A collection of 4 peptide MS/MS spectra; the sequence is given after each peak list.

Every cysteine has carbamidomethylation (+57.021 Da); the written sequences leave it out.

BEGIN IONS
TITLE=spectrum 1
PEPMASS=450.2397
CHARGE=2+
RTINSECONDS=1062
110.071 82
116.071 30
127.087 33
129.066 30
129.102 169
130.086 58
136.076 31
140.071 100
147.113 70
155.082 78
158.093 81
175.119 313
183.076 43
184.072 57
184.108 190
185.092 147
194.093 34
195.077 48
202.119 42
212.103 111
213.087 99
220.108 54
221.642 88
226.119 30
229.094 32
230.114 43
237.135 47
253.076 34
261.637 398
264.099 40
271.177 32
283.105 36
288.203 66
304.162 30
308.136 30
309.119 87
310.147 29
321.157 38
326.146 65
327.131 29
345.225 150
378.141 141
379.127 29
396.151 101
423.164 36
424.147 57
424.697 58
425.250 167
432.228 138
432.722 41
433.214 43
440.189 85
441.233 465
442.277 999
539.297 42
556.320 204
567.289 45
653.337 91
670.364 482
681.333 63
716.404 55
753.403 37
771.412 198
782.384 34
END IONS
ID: QTNNPGIR (prob. 99%)
Modified residues: none | Molecular formula: C36H62N14O13 | Mass error: +3.1 ppm | Protein match: Cyclic GMP-AMP phosphodiesterase SMPDL3A (SMPDL3A, Q92484) | Protein's organism: Homo sapiens | Residues whose order the peaks leave open: none
Peak assignments: y1 +R at 175.119, y2 +I at 288.203, y3 +G at 345.225, y4 +P at 442.277, y4++ at 221.642, y5 +N at 556.320, y6 +N at 670.364, y7 +T at 771.412, b2 +QT at 230.114, y1-NH3 at 158.093, y2-NH3 at 271.177, y4-NH3 at 425.250, y5-NH3 at 539.297, y6-NH3 at 653.337, y7-H2O at 753.403, b2-H2O at 212.103, b2-NH3 at 213.087, b3-H2O at 326.146, b3-NH3 at 327.131, b4-H2O at 440.189, a2 at 202.119, precursor-H2O++ at 441.233, int PG-CO at 127.087, int PG at 155.082, int NN at 229.094

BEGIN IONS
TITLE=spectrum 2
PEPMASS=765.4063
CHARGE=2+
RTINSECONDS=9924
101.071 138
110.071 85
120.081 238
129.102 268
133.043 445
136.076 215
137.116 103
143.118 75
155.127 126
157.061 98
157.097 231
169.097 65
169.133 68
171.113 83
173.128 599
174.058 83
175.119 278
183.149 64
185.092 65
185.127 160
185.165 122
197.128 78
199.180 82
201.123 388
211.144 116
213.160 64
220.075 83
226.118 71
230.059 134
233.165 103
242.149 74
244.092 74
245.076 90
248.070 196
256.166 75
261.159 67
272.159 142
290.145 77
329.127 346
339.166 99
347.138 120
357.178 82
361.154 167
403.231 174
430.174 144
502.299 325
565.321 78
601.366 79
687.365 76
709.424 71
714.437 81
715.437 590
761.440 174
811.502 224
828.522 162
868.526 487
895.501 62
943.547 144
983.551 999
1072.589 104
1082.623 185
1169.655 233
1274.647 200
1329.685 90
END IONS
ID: TVCSVN[Deamidated]GPLVVLDR (prob. 99%)
Modified residues: deamidation on N6 | Molecular formula: C65H112N18O22S | Mass error: +4.0 ppm | Protein match: V-type proton ATPase subunit B, kidney isoform (ATP6V1B1, P15313) | Protein's organism: Homo sapiens | Residues whose order the peaks leave open: T1-V2, P8-L9
Peak assignments: y1 +R at 175.119, y2 +D at 290.145, y3 +L at 403.231, y4 +V at 502.299, y5 +V at 601.366, y7 +PL at 811.502, y8 +G at 868.526, y9 +N[Deamidated] at 983.551, y10 +V at 1082.623, y11 +S at 1169.655, y12 +C at 1329.685, b2 +TV at 201.123, b3 +C at 361.154, b4-H2O at 430.174, a2 at 173.128, int PL-CO at 183.149, int LV-CO at 185.165, int PL at 211.144, int LV at 213.160, int CS-CO at 220.075, int CS-H2O at 230.059, int CS at 248.070, int VCS-H2O at 329.127, int VCS at 347.138, imm(C(cam)) at 133.043

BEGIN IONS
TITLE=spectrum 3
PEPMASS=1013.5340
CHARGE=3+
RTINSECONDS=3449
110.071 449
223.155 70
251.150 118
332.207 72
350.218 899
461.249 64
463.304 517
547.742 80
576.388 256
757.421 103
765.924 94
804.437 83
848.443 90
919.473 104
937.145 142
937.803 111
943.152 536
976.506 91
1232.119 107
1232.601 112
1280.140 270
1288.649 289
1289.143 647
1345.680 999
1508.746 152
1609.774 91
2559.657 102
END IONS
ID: LVHILNMVTGTIHTYPVTEDESLQSLK (prob. 90%)
Modified residues: none | Molecular formula: C135H220N34O43S | Mass error: +0.2 ppm | Protein match: Inhibitor of nuclear factor kappa-B kinase subunit beta (IKBKB, O14920) | Protein's organism: Homo sapiens | Residues whose order the peaks leave open: L1-H3, N6-H13, P16-E19, E21-K27
Peak assignments: y7 at 804.437, y8 +D at 919.473, y12 at 1345.680, y13 +Y at 1508.746, y14 +T at 1609.774, y22++ at 1232.119, y23++ +L at 1288.649, b3 +LVH at 350.218, b4 +I at 463.304, b5 +L at 576.388, b14++ at 765.924, y23-NH3++ at 1280.140, b3-H2O at 332.207, b14-NH3++ at 757.421, int HI-CO at 223.155, int HI at 251.150, imm(H) at 110.071, y23++ isotope at 1289.143

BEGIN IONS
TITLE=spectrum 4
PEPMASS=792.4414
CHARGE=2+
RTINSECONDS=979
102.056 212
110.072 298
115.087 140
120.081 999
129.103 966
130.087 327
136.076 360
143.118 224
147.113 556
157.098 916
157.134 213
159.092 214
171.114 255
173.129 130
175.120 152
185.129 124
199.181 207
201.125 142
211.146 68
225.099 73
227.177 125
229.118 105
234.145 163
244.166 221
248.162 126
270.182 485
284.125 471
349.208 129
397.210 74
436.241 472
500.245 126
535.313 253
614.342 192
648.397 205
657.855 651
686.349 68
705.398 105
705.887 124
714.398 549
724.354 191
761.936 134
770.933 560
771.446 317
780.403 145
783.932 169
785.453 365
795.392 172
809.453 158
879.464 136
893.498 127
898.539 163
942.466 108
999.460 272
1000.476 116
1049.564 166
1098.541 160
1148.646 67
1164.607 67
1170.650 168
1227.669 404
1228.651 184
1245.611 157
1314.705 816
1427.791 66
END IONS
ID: [Carbamyl]-LLSGGNTLHLVSTTK (prob. 99%)
Modified residues: carbamylation on the N-terminus | Molecular formula: C68H118N20O23 | Mass error: +0.2 ppm | Protein match: Apolipoprotein B-100 (APOB, P04114) | Protein's organism: Homo sapiens | Residues whose order the peaks leave open: G5-T7
Peak assignments: y1 +K at 147.113, y2 +T at 248.162, y3 +T at 349.208, y4 +S at 436.241, y5 +V at 535.313, y6 +L at 648.397, y7 +H at 785.453, y8 +L at 898.539, y11 +GNT at 1170.650, y12 +G at 1227.669, y12++ at 614.342, y13 +S at 1314.705, y13++ at 657.855, y14 +L at 1427.791, y14++ at 714.398, b1 +[Carbamyl]-L at 157.098, b2 +L at 270.182, b7 at 686.349, b11 at 1148.646, y1-NH3 at 130.087, y14-H2O++ at 705.398, y14-NH3++ at 705.887, a1 at 129.103, precursor-NH3++ at 783.932, int LS-CO at 173.129, int LS at 201.125, imm(H) at 110.072

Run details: The sample under study is from Homo sapiens. The enzyme used for digestion was trypsin. The method of fragmentation was HCD.